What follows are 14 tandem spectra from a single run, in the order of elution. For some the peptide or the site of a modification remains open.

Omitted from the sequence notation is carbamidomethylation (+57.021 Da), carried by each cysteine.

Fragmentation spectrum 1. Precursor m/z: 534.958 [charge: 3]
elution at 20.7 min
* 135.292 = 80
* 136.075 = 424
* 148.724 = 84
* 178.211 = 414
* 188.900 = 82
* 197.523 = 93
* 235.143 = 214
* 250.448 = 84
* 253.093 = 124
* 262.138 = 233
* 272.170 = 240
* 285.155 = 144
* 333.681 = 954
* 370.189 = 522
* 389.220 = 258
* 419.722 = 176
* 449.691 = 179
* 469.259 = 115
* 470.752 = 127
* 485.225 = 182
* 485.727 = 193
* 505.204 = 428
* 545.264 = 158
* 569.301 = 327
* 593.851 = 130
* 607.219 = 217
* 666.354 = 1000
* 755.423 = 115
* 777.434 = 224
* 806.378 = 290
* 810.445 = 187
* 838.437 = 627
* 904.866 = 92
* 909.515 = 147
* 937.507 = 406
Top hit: SARTEPPVVPPAEPR
Assignment confidence: fairly high, 90%
Runners-up: none close
Observed mass: 1601.852 Da
Assignments: 272.170: y(2) +PR | 569.301: y(5) +PAE | 285.155: y(5)^2 | 666.354: y(6) +P | 333.681: y(6)^2 | 545.264: b(5) | 370.189: b(7)^2 +PP | 838.437: b(8) +V | 419.722: b(8)^2 | 937.507: b(9) +V | 469.259: b(9)^2 | 810.445: a(8) | 909.515: a(9)

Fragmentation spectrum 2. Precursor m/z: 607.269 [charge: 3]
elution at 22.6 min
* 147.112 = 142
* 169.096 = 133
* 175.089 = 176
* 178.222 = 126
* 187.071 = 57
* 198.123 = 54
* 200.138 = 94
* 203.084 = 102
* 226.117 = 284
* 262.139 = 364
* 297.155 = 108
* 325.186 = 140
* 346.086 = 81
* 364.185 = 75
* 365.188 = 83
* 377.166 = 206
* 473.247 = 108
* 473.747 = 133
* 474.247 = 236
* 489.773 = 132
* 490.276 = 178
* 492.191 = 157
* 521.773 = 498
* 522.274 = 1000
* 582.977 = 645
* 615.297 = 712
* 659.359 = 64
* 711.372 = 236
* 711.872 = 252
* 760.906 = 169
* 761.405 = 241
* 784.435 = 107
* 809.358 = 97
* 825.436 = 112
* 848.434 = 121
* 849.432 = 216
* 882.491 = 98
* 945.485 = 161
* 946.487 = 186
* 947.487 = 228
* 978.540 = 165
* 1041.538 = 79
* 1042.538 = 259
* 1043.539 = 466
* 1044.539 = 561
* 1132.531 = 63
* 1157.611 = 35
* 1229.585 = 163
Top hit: AMSDGEPTEDQYHIAR
Assignment confidence: fairly high, 90%
Runners-up: none close
Observed mass: 1818.785 Da
Assignments: 659.359: y(5) | 1132.531: y(9) | 1229.585: y(10) +P | 615.297: y(10)^2 | 809.358: y(14)^2 | 203.084: b(2) +AM | 175.089: a(2)

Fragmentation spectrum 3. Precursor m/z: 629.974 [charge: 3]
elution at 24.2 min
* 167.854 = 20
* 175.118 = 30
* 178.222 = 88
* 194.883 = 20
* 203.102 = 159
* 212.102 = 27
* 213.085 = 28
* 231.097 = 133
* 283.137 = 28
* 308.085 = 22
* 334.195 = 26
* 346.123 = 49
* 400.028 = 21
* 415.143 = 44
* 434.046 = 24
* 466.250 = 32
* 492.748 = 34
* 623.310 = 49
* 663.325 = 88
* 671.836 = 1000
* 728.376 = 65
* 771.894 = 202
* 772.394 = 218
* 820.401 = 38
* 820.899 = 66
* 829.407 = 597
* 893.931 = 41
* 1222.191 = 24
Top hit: TEDSLPNAEAGTEIRER
Assignment confidence: high, 99%
Runners-up: none close
Observed mass: 1886.900 Da
Assignments: 175.118: y(1) +R | 466.250: y(8)^2 | 623.310: y(11)^2 +NAE | 671.836: y(12)^2 +P | 728.376: y(13)^2 +L | 771.894: y(14)^2 +S | 829.407: y(15)^2 +D | 893.931: y(16)^2 +E | 231.097: b(2) +TE | 346.123: b(3) +D | 663.325: y(12)-NH3^2 | 820.401: y(15)-H2O^2 | 820.899: y(15)-NH3^2 | 213.085: b(2)-H2O | 415.143: b(4)-H2O | 203.102: a(2) | 212.102: internal PN | 283.137: internal PNA | 772.394: y(14)^2 M+1

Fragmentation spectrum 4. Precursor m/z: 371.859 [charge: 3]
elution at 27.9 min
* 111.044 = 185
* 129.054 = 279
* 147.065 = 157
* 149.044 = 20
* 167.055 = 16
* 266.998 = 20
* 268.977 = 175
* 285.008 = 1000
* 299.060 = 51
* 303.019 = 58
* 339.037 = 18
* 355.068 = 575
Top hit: WNAAIM(+15.99)VHR
Assignment confidence: low, 60%
Runners-up: none close
Observed mass: 1112.555 Da
Assignments: nothing assigned

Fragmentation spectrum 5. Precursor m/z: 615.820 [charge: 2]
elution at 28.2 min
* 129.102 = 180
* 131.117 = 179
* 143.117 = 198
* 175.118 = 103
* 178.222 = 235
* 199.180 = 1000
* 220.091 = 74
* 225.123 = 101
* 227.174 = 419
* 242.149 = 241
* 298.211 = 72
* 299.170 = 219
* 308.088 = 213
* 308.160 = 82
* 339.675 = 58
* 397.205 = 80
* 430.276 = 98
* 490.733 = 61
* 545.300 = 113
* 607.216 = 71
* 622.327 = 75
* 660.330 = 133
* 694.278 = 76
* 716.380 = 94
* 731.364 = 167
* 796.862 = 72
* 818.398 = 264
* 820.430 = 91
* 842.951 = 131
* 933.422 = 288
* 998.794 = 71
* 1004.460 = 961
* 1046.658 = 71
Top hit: IIADSADDLAAR
Assignment confidence: high, 99%
Runners-up: none close
Observed mass: 1229.625 Da
Assignments: 175.118: y(1) +R | 430.276: y(4) +LAA | 545.300: y(5) +D | 660.330: y(6) +D | 731.364: y(7) +A | 818.398: y(8) +S | 933.422: y(9) +D | 1004.460: y(10) +A | 227.174: b(2) +II | 298.211: b(3) +A | 199.180: a(2)

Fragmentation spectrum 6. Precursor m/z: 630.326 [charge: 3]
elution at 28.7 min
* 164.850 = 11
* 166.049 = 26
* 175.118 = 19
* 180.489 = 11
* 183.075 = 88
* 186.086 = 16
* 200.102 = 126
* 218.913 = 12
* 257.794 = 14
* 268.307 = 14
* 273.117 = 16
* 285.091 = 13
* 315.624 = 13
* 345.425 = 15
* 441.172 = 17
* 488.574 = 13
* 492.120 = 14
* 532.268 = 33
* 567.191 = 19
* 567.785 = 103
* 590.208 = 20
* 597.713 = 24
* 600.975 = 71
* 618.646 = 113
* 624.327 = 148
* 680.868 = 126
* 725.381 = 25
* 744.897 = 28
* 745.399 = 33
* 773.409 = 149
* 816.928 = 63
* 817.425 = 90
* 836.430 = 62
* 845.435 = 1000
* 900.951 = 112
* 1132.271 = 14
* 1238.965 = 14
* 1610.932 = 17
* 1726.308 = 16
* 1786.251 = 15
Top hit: AQGSGQIIAMSSAAGERVR
Assignment confidence: high, 99%
Runners-up: none close
Observed mass: 1887.956 Da
Assignments: 175.118: y(1) +R | 532.268: y(10)^2 | 567.785: y(11)^2 +A | 624.327: y(12)^2 +I | 680.868: y(13)^2 +I | 744.897: y(14)^2 +Q | 773.409: y(15)^2 +G | 816.928: y(16)^2 +S | 845.435: y(17)^2 +G | 200.102: b(2) +AQ | 836.430: y(17)-H2O^2 | 900.951: y(18)-NH3^2 | 183.075: b(2)-NH3 | 186.086: internal QG | 273.117: internal QGS | 745.399: y(14)^2 M+1 | 817.425: y(16)^2 M+1

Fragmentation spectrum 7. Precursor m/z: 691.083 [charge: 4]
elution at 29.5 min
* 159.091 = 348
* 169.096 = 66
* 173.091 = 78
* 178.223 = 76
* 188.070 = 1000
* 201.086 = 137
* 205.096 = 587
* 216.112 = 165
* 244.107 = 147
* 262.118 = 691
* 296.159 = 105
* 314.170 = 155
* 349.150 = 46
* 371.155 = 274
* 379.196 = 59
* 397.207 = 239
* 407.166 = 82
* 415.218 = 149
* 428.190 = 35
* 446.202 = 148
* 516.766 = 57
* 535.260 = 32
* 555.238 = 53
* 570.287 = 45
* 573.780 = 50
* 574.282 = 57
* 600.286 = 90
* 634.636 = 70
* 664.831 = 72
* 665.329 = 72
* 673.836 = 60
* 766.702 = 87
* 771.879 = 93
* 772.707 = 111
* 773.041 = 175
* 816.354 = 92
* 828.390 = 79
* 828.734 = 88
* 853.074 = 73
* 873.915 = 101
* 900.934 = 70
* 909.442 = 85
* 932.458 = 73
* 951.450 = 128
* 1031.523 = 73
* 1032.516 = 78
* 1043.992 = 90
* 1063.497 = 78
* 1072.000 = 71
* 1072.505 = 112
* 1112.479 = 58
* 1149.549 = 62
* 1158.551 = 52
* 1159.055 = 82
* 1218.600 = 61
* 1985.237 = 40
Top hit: EALTPGHDKTPAQVDADAKPASDPSGW
Assignment confidence: high, 99%
Runners-up: none close
Observed mass: 2760.303 Da
Assignments: 205.096: y(1) +W | 262.118: y(2) +G | 349.150: y(3) +S | 446.202: y(4) +P | 816.354: y(8) | 201.086: b(2) +EA | 314.170: b(3) +L | 415.218: b(4) +T | 1218.600: b(12) | 673.836: b(13)^2 +Q | 873.915: b(17)^2 | 909.442: b(18)^2 +A | 1158.551: b(23)^2 | 772.707: b(23)^3 | 853.074: b(26)^3 +PSG | 244.107: y(2)-H2O | 428.190: y(4)-H2O | 296.159: b(3)-H2O | 397.207: b(4)-H2O | 1032.516: b(10)-H2O | 664.831: b(13)-H2O^2 | 665.329: b(13)-NH3^2 | 771.879: b(15)-H2O^2 | 1149.549: b(23)-H2O^2 | 173.091: a(2) | 169.096: internal PA | 371.155: internal PASD | 407.166: internal PGHD | 535.260: internal PGHDK | 555.238: internal PASDPS | 159.091: immonium W | 773.041: b(23)^3 M+1 | 1159.055: b(23)^2 M+1

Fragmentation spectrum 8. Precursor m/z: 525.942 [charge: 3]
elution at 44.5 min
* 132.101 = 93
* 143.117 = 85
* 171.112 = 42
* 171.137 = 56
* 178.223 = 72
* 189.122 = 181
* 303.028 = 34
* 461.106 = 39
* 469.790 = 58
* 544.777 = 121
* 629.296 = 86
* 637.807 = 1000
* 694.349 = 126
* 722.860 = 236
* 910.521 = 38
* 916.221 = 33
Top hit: RRLEEGAFEADLGL
Assignment confidence: fairly high, 90%
Runners-up: none close
Observed mass: 1574.804 Da
Assignments: 132.101: y(1) +L | 189.122: y(2) +G | 544.777: b(9)^2 | 637.807: b(11)^2 +AD | 694.349: b(12)^2 +L | 722.860: b(13)^2 +G | 171.112: y(2)-H2O | 629.296: b(11)-NH3^2

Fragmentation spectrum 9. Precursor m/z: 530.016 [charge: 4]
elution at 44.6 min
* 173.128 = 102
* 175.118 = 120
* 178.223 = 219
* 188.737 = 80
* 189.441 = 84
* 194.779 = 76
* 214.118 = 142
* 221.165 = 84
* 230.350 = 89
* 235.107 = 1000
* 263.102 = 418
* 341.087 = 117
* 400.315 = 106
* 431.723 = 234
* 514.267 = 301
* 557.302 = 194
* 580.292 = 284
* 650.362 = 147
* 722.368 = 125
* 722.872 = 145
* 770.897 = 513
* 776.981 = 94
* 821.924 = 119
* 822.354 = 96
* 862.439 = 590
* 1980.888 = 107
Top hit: DFVNTPPSHLFPDEFAKR
Assignment confidence: fairly high, 90%
Runners-up: none close
Observed mass: 2116.035 Da
Assignments: 175.118: y(1) +R | 650.362: y(5) | 862.439: y(7) +PD | 431.723: y(7)^2 | 722.368: y(12)^2 | 770.897: y(13)^2 +P | 514.267: y(13)^3 | 263.102: b(2) +DF | 235.107: a(2) | 214.118: internal VN | 722.872: y(12)^2 M+1

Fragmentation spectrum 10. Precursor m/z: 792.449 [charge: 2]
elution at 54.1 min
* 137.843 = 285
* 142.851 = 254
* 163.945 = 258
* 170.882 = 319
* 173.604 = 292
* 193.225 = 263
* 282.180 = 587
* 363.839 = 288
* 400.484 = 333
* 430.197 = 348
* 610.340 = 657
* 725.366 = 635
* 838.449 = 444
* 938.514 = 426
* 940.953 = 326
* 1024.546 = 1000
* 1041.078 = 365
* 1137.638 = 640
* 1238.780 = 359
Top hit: VSIFLSVLDAHVQR
Assignment confidence: fairly high, 90%
Runners-up: none close
Observed mass: 1582.883 Da
Assignments: 610.340: y(5) | 725.366: y(6) +D | 838.449: y(7) +L | 1024.546: y(9) +SV | 1137.638: y(10) +L | 282.180: b(3)-H2O

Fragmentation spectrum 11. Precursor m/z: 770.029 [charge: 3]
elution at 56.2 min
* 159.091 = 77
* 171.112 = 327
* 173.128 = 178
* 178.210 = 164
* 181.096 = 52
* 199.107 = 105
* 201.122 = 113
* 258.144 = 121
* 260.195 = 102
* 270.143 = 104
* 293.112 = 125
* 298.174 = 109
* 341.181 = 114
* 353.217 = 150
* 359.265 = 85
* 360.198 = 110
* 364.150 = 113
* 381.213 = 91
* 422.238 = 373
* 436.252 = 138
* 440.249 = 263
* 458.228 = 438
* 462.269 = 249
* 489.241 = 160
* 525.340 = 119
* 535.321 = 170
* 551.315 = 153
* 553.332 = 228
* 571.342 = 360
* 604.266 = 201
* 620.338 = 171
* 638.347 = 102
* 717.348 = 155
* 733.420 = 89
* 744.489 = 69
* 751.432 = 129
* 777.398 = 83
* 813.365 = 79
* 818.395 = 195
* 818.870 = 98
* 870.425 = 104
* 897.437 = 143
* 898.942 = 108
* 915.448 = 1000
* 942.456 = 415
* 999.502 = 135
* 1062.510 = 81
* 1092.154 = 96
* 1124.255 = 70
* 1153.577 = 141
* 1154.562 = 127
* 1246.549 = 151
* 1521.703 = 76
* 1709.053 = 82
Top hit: YEALGGPADSDLGFPTIDEGAGR
Assignment confidence: fairly high, 90%
Runners-up: none close
Observed mass: 2307.065 Da
Assignments: 360.198: y(4) | 489.241: y(5) +E | 604.266: y(6) +D | 717.348: y(7) +I | 818.395: y(8) +T | 915.448: y(9) +P | 458.228: y(9)^2 | 1062.510: y(10) +F | 293.112: b(2) +YE | 364.150: b(3) +A | 1246.549: b(13) | 897.437: y(9)-H2O

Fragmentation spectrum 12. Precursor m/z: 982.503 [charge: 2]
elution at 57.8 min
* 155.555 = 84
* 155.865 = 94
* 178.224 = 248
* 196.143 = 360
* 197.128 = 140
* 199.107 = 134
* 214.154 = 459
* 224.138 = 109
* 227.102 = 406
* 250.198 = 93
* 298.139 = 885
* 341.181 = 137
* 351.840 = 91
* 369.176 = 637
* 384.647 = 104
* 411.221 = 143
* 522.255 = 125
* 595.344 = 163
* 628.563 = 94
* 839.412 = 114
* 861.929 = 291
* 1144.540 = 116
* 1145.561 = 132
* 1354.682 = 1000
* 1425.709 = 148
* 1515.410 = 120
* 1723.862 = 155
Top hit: QIPEAAPLGTFEDAIYTK
Assignment confidence: fairly high, 90%
Runners-up: none close
Observed mass: 1962.991 Da
Assignments: 411.221: y(3) +YTK | 595.344: y(5) +AI | 839.412: y(7) +ED | 1144.540: y(10) +GTF | 1354.682: y(12) +PL | 1425.709: y(13) +A | 861.929: y(16)^2 +PEA | 224.138: b(2)-H2O | 522.255: b(5)-NH3 | 214.154: a(2) | 199.107: internal PE-CO | 227.102: internal PE | 298.139: internal PEA | 369.176: internal PEAA

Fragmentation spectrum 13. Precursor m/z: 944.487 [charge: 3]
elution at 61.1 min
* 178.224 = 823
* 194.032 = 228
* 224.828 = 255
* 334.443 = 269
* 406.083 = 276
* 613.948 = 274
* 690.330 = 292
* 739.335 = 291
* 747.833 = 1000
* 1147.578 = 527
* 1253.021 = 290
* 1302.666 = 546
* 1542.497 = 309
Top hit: AREQFLSTGALQPDAVASSVLNSWQR
Assignment confidence: low, 60%
Runners-up: none close
Observed mass: 2830.439 Da
Assignments: 690.330: y(5) | 1147.578: y(10) | 1302.666: b(12)

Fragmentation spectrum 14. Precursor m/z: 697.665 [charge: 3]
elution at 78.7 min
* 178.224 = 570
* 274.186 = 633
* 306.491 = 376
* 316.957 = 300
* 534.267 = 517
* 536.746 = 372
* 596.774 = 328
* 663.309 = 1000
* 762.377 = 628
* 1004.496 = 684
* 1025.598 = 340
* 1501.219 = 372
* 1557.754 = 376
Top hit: SDAVDDEELIELVEMEVR
Assignment confidence: fairly high, 90%
Runners-up: none close
Observed mass: 2089.973 Da
Assignments: 274.186: y(2) +VR | 534.267: y(4) +ME | 663.309: y(5) +E | 762.377: y(6) +V | 1004.496: y(8) +EL

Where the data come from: The sample was obtained from Mycolicibacterium smegmatis. The sample: material: cells; genotype: wild type (untagged); time: stationary phase (24 h); medium: Middlebrook 7H9 with 0.2% glycerol and 0.05% Tween 80; extract: anti-FLAG immunoprecipitation eluate. Proteolysis was carried out with trypsin. Instrument: Orbitrap Fusion Lumos, HCD.